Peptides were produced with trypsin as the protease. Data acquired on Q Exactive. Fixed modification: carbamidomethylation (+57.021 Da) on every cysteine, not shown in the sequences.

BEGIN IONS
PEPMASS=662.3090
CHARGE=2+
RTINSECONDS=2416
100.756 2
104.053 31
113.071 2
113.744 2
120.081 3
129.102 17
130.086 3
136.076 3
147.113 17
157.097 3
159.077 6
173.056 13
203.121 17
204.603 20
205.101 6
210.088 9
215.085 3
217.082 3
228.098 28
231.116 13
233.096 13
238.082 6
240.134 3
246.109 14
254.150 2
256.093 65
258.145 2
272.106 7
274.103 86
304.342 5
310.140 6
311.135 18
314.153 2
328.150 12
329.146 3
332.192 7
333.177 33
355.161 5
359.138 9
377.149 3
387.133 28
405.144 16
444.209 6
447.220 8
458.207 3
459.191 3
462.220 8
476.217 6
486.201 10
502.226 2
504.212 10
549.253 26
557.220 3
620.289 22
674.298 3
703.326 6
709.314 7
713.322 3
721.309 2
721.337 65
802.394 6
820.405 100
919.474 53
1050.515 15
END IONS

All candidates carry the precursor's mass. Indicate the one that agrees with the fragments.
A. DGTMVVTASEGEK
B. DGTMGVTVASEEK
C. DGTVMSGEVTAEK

Answer: A
Matched b and y ions per candidate: 13 for A, 6 for B and 7 for C.

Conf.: 0.99
Peaks accounted for: 147.113: y(1) +K, 333.177: y(3) +GE, 462.220: y(4) +E, 549.253: y(5) +S, 620.289: y(6) +A, 721.337: y(7) +T, 820.405: y(8) +V, 919.474: y(9) +V, 1050.515: y(10) +M, 173.056: b(2) +DG, 274.103: b(3) +T, 405.144: b(4) +M, 504.212: b(5) +V, 129.102: y(1)-H2O, 130.086: y(1)-NH3, 258.145: y(2)-H2O, 444.209: y(4)-H2O, 703.326: y(7)-H2O, 802.394: y(8)-H2O, 256.093: b(3)-H2O, 387.133: b(4)-H2O, 486.201: b(5)-H2O, 246.109: a(3), 377.149: a(4), 476.217: a(5), 159.077: internal GT, 203.121: internal MV-CO, 205.101: internal TM-CO, 215.085: internal TM-H2O, 217.082: internal SE, 231.116: internal MV, 233.096: internal TM, 104.053: M immonium